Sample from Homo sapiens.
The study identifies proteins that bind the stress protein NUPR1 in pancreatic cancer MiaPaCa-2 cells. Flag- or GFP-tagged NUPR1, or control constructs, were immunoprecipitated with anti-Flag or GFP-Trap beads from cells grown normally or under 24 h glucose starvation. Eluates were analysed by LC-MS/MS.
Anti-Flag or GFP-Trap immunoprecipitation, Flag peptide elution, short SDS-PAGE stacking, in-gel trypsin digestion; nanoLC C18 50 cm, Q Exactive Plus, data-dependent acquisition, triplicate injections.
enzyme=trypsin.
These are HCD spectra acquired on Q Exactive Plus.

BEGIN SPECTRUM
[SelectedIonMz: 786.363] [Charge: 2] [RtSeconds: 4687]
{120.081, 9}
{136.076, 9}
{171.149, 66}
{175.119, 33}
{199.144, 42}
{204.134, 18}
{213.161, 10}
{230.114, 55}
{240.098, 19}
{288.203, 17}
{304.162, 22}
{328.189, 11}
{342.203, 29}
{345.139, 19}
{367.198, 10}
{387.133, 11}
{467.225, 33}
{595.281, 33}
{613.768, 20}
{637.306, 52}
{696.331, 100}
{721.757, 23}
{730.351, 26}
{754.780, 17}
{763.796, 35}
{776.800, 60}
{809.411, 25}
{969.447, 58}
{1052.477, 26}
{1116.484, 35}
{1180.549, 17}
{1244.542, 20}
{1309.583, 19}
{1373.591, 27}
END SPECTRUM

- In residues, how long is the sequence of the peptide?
  12 residues in total.

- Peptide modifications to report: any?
  Yes. Mods: oxidation on M5 and carbamidomethylation on C6.

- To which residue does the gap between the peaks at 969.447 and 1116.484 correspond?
  The separation is 147.037, consistent with methionine (M) with oxidation at residue mass 147.035.

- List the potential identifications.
  VVEQM(ox)C(cam)ITQYER, probability 0.99

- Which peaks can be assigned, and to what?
  696.331 y5, 171.149 a2, 969.447 y7, 230.114 int. TQ, 199.144 b2, 1116.484 y8, 175.119 y1, 467.225 y3, 595.281 y4, 1373.591 y10, 1052.477 y8-CH4SO, 809.411 y6, 304.162 y2, 613.768 y9-H2O++, 1244.542 y9, 1309.583 y10-CH4SO, 1180.549 y9-CH4SO, 328.189 b3, 136.076 Imm-Y